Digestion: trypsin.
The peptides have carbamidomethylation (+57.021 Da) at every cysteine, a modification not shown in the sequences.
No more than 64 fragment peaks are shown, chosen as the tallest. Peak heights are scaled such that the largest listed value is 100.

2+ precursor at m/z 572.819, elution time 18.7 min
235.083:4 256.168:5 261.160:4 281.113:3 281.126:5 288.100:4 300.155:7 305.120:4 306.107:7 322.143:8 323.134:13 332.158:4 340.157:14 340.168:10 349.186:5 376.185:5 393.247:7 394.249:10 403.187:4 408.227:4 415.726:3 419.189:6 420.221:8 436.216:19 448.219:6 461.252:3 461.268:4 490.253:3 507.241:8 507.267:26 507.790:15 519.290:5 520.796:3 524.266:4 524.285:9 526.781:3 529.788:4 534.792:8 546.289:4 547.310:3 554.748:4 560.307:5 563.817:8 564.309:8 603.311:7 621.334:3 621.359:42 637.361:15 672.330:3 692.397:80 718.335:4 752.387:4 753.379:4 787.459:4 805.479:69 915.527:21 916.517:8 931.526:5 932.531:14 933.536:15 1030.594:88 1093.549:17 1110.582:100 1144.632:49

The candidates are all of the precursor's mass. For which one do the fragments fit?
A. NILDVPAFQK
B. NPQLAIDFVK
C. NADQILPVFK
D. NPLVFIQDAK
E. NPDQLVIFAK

Answer: B, NPQLAIDFVK. The b and y ions that match come to 1 for A, 10 for B, 3 for C, 2 for D and 2 for E.

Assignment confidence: 0.99
Fragment ions: 1030.594: y9; 692.397: y6; 805.479: y7; 1144.632: parent; 621.359: y5; 915.527: y8-H2O; 436.216: b4-NH3; 933.536: y8; 637.361: b6; 340.157: b3; 323.134: b3-NH3; 524.285: b5; 563.817: parent-H2O²⁺; 916.517: y8-NH3; 564.309: parent-NH3²⁺; 300.155: int AID; 393.247: y3; 376.185: int IDF; 787.459: y7-H2O; 752.387: b7